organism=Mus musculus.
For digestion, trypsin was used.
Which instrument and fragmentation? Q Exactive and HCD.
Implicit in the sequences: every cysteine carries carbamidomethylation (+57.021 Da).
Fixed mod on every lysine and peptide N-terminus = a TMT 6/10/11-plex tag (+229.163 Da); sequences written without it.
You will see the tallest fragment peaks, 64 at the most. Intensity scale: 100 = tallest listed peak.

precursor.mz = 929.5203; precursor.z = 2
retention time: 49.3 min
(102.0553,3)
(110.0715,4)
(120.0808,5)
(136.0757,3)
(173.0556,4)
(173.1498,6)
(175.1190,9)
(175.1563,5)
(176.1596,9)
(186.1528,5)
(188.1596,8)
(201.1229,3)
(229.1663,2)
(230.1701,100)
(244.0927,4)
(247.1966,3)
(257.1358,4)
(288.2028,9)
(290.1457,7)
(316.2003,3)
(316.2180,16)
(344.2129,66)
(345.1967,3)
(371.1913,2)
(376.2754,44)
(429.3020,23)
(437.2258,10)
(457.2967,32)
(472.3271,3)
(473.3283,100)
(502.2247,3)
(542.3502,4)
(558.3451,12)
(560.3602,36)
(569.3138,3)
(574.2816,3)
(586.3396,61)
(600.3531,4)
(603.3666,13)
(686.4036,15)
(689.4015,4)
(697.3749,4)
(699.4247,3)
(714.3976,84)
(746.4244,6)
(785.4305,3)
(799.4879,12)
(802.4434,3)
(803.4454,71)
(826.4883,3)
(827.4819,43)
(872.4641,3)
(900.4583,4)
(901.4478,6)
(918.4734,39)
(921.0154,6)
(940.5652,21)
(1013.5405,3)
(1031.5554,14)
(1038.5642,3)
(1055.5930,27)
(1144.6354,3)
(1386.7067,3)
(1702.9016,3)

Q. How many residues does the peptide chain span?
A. 13 amino acid residues.

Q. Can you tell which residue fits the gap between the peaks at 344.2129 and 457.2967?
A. The gap is 113.0838, which matches leucine or isoleucine (L/I), residue mass 113.0841.

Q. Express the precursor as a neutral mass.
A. From (m/z − 1.00728) × 2 we get 1857.026 Da.

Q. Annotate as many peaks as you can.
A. 102.0553 imm(E), 173.0556 internal N(deam)G, 230.1701 tag ion, 244.0927 internal GGE, 316.2180 a1, 344.2129 b1, 371.1913 internal LEQ, 376.2754 y1, 429.3020 a2, 457.2967 b2, 473.3283 y2, 542.3502 y3-18, 558.3451 a3, 560.3602 y3, 569.3138 b3-17, 586.3396 b3, 686.4036 a4, 689.4015 y4, 697.3749 b4-17, 714.3976 b4, 746.4244 y5, 785.4305 y6-18, 799.4879 a5, 803.4454 y6, 827.4819 b5, 900.4583 y7-18, 901.4478 y7-17, 918.4734 y7, 940.5652 b6, 1013.5405 y8-18, 1031.5554 y8, 1038.5642 b7-17, 1055.5930 b7, 1144.6354 y9

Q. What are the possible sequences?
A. NLEQILN(deam)GGESPK
Match confidence: 99%